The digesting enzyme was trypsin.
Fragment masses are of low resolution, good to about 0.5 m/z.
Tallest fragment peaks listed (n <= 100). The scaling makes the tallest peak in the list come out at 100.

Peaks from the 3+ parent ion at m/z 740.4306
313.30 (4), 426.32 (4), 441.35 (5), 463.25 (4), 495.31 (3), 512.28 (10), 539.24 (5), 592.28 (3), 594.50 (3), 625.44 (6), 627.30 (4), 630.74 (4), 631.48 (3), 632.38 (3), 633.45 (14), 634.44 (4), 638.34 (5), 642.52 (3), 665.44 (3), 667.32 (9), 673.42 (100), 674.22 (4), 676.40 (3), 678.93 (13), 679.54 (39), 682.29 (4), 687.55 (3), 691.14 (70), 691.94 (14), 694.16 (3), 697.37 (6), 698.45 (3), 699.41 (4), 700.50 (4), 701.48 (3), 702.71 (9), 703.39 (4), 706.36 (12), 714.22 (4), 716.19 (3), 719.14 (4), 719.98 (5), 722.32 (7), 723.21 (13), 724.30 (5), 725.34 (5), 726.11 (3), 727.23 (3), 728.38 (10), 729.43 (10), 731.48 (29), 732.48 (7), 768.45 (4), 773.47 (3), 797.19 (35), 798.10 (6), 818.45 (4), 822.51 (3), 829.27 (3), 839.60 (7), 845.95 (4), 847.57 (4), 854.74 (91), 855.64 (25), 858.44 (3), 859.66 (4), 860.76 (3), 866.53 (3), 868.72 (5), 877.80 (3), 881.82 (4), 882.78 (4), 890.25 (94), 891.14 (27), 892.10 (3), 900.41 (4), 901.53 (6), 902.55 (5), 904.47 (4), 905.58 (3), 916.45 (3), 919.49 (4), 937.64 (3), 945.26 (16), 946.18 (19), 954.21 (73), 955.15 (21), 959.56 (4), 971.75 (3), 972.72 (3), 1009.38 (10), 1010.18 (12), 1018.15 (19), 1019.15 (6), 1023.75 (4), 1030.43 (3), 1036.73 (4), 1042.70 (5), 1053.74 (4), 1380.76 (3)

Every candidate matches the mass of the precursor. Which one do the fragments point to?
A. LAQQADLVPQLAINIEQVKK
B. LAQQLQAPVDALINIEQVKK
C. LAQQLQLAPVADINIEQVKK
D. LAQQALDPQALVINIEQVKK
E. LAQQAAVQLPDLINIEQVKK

Answer: A (LAQQADLVPQLAINIEQVKK). Match counts for b and y ions: 19 for A, 11 for B, 12 for C, 16 for D and 13 for E.

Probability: 0.99
Annotated peaks:
- 313.30: b3
- 441.35: b4
- 512.28: b5
- 627.30: b6
- 631.48: y5
- 633.45: y11-H2O++
- 642.52: y11++
- 679.54: y18+++
- 691.14: y12++
- 702.71: y19+++
- 729.43: b14-H2O++
- 731.48: y13-H2O++
- 797.19: y14++
- 839.60: b8
- 854.74: y15++
- 858.44: y7
- 890.25: y16++
- 945.26: y17-H2O++
- 954.21: y17++
- 1009.38: y18-H2O++ or y18-NH3++
- 1018.15: y18++
- 1042.70: y9
- 1053.74: y19++
- 1380.76: y12